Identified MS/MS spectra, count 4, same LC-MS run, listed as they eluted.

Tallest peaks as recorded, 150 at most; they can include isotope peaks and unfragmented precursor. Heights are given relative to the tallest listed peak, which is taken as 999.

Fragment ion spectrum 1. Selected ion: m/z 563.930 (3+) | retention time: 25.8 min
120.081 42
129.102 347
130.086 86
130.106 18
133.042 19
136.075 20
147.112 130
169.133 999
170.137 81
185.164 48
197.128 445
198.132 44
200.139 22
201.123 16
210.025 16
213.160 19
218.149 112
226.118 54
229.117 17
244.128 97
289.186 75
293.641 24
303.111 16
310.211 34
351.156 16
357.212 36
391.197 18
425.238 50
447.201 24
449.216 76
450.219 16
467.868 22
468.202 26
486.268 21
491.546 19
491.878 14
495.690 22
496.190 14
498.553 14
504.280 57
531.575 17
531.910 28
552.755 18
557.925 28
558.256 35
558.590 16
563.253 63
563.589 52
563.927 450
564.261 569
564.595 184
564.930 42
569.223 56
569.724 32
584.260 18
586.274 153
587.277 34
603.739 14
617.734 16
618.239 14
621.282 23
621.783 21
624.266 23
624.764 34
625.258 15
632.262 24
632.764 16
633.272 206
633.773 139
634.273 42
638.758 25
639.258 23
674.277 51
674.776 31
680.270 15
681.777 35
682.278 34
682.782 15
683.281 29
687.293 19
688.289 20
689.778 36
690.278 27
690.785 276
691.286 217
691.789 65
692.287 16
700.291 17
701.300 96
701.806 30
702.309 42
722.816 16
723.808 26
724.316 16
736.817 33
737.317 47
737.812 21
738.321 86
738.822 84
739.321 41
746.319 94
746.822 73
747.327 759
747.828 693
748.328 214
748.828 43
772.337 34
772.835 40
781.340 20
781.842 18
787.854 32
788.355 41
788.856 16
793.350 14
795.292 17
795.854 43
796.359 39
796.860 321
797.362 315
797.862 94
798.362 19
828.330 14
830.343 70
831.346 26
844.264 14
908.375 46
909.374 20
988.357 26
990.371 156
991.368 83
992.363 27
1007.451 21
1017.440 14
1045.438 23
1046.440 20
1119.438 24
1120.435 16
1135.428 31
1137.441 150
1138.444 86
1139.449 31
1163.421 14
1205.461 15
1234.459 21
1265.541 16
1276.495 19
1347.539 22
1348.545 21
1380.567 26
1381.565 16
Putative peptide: PVIDKFCEDHCAAKN (confidence 90%)
Molecular formula: C72H112N20O23S2 | Calculated mass: 1688.7651 Da | Intensity explained: 72% | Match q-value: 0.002 | Measured neutral mass: 1688.768 Da
Peaks accounted for:
990.371: y9
495.690: y9^2+
1137.441: y10
569.223: y10^2+
1265.541: y11
633.272: y11^2+
1380.567: y12
690.785: y12^2+
747.327: y13^2+
498.553: y13^3+
796.860: y14^2+
531.575: y14^3+
197.128: b2
310.211: b3
425.238: b4
244.128: y2-NH3
1119.438: y10-H2O
624.266: y11-H2O^2+
624.764: y11-NH3^2+
681.777: y12-H2O^2+
738.321: y13-H2O^2+
787.854: y14-H2O^2+
584.260: b10-NH3^2+
169.133: a2
557.925: p-H2O^3+
558.256: p-NH3^3+
563.927: p^3+
185.164: int. VI-CO
200.139: int. AK
201.123: int. ID-CO
213.160: int. VI
229.117: int. ID
357.212: int. IDK
391.197: int. DKF
504.280: int. IDKF
120.081: immonium F
170.137: a2 iso1
198.132: b2 iso1
496.190: y9^2+ iso1
531.910: y14^3+ iso1
558.590: p-NH3^3+ iso1
564.261: p^3+ iso1
564.595: p^3+ iso2
564.930: p^3+ iso3
569.724: y10^2+ iso1
633.773: y11^2+ iso1
634.273: y11^2+ iso2
682.278: y12-H2O^2+ iso1
682.782: y12-H2O^2+ iso2
691.286: y12^2+ iso1
691.789: y12^2+ iso2
692.287: y12^2+ iso3
738.822: y13-H2O^2+ iso1
739.321: y13-H2O^2+ iso2
747.828: y13^2+ iso1
748.328: y13^2+ iso2
748.828: y13^2+ iso3
788.355: y14-H2O^2+ iso1
788.856: y14-H2O^2+ iso2
797.362: y14^2+ iso1
797.862: y14^2+ iso2
798.362: y14^2+ iso3
991.368: y9 iso1
992.363: y9 iso2
1120.435: y10-H2O iso1
1138.444: y10 iso1
1139.449: y10 iso2
1381.565: y12 iso1

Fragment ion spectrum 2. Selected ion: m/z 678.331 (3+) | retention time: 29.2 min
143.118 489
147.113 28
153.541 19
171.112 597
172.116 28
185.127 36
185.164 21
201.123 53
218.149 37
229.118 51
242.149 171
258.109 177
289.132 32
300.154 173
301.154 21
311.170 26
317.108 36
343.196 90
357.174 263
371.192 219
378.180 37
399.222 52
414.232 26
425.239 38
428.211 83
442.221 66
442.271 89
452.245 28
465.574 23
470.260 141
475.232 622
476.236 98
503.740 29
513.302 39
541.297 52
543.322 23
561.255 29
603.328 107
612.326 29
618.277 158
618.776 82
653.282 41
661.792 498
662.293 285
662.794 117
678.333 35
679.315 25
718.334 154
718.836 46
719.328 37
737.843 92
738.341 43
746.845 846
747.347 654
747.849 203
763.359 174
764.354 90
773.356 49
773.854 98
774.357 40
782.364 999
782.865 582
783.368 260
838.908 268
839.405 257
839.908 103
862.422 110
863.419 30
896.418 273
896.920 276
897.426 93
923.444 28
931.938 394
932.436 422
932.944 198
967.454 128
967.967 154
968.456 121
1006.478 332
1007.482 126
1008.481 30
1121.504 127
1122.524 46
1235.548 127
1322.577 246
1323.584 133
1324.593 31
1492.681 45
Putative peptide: VAADLASAAAAAASGLEDPGGTF (confidence 85%); other (confidence 15%)
Molecular formula: C87H137N23O33 | Calculated mass: 2031.9749 Da | Intensity explained: 19% | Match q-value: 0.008 | Measured neutral mass: 2031.971 Da
Peaks accounted for:
1121.504: y12
1492.681: y17
171.112: b2
242.149: b3
357.174: b4
470.260: b5
541.297: b6
452.245: b5-H2O
143.118: a2
513.302: a6
678.333: p^3+
258.109: int. AAD
300.154: int. ADL
343.196: int. LASA
371.192: int. AADL
172.116: b2 iso1

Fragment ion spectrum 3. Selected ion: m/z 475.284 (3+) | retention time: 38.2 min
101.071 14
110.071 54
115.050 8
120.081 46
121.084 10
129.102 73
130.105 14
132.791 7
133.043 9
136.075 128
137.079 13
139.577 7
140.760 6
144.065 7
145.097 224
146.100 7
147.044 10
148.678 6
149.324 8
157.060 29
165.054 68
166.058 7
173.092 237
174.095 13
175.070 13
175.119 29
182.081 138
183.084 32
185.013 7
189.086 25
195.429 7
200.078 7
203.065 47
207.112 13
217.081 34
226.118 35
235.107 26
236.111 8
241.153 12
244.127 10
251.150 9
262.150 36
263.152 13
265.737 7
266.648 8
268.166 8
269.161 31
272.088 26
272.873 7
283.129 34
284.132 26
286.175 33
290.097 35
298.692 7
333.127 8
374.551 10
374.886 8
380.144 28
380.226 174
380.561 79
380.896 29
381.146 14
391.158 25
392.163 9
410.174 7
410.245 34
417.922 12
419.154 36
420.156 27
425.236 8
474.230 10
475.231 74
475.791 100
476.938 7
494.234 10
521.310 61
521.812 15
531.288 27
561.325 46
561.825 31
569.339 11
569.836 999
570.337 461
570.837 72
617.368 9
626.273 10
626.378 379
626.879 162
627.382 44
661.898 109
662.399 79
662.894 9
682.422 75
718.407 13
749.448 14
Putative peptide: TALPQLRLPATSR (confidence 99%)
Molecular formula: C62H110N20O18 | Calculated mass: 1422.8307 Da | Intensity explained: 68% | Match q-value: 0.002 | Measured neutral mass: 1422.830 Da
Peaks accounted for:
175.119: y1
262.150: y2
531.288: y5
521.310: y9^2+
569.836: y10^2+
380.226: y10^3+
626.378: y11^2+
417.922: y11^3+
661.898: y12^2+
173.092: b2
286.175: b3
561.325: y10-NH3^2+
617.368: y11-H2O^2+
268.166: b3-H2O
145.097: a2
189.086: int. TS
226.118: int. PQ
101.071: immonium Q
146.100: a2 iso1
174.095: b2 iso1
263.152: y2 iso1
380.561: y10^3+ iso1
380.896: y10^3+ iso2
521.812: y9^2+ iso1
561.825: y10-NH3^2+ iso1
570.337: y10^2+ iso1
570.837: y10^2+ iso2
626.879: y11^2+ iso1
627.382: y11^2+ iso2
662.399: y12^2+ iso1

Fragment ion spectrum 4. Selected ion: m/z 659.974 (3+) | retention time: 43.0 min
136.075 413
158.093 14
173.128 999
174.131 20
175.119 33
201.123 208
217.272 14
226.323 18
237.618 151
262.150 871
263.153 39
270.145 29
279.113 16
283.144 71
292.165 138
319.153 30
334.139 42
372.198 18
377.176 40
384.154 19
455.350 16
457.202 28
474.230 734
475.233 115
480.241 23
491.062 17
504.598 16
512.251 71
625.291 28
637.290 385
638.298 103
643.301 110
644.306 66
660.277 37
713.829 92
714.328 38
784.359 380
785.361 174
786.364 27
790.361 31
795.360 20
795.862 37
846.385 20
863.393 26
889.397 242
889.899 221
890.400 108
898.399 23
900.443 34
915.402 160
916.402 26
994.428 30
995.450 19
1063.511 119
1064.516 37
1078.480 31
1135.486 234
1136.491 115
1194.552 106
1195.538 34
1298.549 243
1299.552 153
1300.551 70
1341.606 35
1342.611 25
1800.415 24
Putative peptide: SLSTYKYGYMFYPDSR (confidence 99%)
Molecular formula: C92H128N20O27S | Calculated mass: 1976.8978 Da | Intensity explained: 91% | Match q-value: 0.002 | Measured neutral mass: 1976.900 Da
Peaks accounted for:
175.119: y1
262.150: y2
377.176: y3
474.230: y4
237.618: y4^2+
637.290: y5
319.153: y5^2+
784.359: y6
915.402: y7
1135.486: y9
1298.549: y10
713.829: y11^2+
795.360: y12^2+
889.397: y14^2+
201.123: b2
900.443: b8
1063.511: b9
1194.552: b10
1341.606: b11
158.093: y1-NH3
457.202: y4-NH3
270.145: b3-H2O
173.128: a2
279.113: int. MF
292.165: int. YK
384.154: int. YGY
480.241: int. STYK
512.251: int. YKYG
136.075: immonium Y
174.131: a2 iso1
263.153: y2 iso1
475.233: y4 iso1
638.298: y5 iso1
714.328: y11^2+ iso1
785.361: y6 iso1
786.364: y6 iso2
795.862: y12^2+ iso1
889.899: y14^2+ iso1
890.400: y14^2+ iso2
916.402: y7 iso1
1064.516: b9 iso1
1136.491: y9 iso1
1299.552: y10 iso1
1300.551: y10 iso2
1342.611: b11 iso1

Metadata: The sample: organism: Tityus metuendus; material: crude soluble venom; extract: multi-enzymatic limited digestion (trypsin, Glu-C, chymotrypsin); method: nanoLC-MS/MS, Q Exactive Plus, positive mode, DDA Top12. How were the ions fragmented? By HCD.